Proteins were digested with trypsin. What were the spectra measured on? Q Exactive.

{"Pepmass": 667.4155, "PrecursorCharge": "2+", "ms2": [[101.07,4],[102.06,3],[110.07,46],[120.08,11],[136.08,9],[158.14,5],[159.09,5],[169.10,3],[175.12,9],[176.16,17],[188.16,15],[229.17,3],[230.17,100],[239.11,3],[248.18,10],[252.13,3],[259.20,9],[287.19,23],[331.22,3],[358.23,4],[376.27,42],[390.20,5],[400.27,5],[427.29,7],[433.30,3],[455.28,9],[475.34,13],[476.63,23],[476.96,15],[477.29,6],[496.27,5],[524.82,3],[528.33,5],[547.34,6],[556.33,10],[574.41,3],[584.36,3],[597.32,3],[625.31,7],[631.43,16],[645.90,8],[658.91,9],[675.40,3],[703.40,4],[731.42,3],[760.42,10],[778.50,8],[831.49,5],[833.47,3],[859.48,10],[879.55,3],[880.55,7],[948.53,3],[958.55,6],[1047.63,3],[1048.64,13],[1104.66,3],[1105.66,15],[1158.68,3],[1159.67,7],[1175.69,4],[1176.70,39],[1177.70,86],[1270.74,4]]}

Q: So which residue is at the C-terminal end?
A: It is lysine (K).

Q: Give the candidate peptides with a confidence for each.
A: (tmt)-GPATFGVVK(tmt)
Reliability: 99%

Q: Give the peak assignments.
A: {"230.17": "whole tag", "376.27": "y1", "287.19": "b1", "631.43": "y4", "475.34": "y2", "120.08": "F immonium", "556.33": "b4", "760.42": "b6", "859.48": "b7", "455.28": "b3", "259.20": "a1", "778.50": "y5", "427.29": "a3", "958.55": "b8", "528.33": "a4", "831.49": "a7", "703.40": "b5", "675.40": "a5", "879.55": "y6", "574.41": "y3", "1047.63": "y8"}

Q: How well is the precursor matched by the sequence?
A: m/z (calc) = 667.4158; error = -0.5 ppm.

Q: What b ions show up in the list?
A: b1, b3, b4, b5, b6, b7 and b8.

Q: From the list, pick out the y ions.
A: y1, y2, y3, y4, y5, y6 and y8.